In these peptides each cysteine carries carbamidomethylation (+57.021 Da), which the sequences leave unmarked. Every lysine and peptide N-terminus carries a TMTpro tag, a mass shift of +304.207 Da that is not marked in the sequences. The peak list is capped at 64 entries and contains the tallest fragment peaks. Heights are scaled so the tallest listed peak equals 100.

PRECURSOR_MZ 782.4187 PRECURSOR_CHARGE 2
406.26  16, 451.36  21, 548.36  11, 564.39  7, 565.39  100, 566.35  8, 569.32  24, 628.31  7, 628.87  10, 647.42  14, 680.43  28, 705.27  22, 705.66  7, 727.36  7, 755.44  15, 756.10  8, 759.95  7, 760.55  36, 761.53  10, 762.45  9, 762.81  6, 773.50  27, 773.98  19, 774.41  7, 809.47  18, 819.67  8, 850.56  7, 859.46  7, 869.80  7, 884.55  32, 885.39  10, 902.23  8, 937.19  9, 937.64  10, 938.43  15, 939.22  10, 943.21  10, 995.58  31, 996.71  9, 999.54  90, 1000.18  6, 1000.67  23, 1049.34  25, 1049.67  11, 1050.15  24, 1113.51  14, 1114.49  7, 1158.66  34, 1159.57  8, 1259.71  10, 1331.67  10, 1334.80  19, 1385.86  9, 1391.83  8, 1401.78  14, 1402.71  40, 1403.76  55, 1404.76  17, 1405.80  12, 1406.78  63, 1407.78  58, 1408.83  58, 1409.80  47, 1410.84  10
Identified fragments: y1 +K = 451.36 | y2 +N = 565.39 | y3 +D = 680.43 | y4 +E = 809.47 | y5 +W = 995.58 | y6 +Y = 1158.66 | b1 +T = 406.26 | b2 +Y = 569.32 | b3 +W = 755.44 | b4 +E = 884.55 | b5 +D = 999.54 | b6 +N = 1113.51 | y2-NH3 = 548.36 | a3 = 727.36 | precursor-H2O(2+) = 773.50 | y2+i = 566.35 | b4+i = 885.39 | y5+i = 996.71 | b6+i = 1114.49 | y6+i = 1159.57
Possible sequences:
* TYWEDNK | 99%
Modified residues: only the fixed ones
Monoisotopic mass: 1562.8226 Da
Mass error: +0.2 ppm
Intensity explained: 40%
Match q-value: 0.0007
Measured neutral mass: 1562.823 Da
Order not shown by the fragments: none

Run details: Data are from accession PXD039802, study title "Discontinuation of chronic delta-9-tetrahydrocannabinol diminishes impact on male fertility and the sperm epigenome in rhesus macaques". Source organism: Macaca mulatta. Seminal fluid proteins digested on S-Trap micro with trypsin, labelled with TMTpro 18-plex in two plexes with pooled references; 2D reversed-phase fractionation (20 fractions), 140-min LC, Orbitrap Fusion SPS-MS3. The peptides come from proteins digested with trypsin. Mass spectrometer used: Orbitrap Fusion. Fragment masses are of low resolution, good to about 0.5 m/z.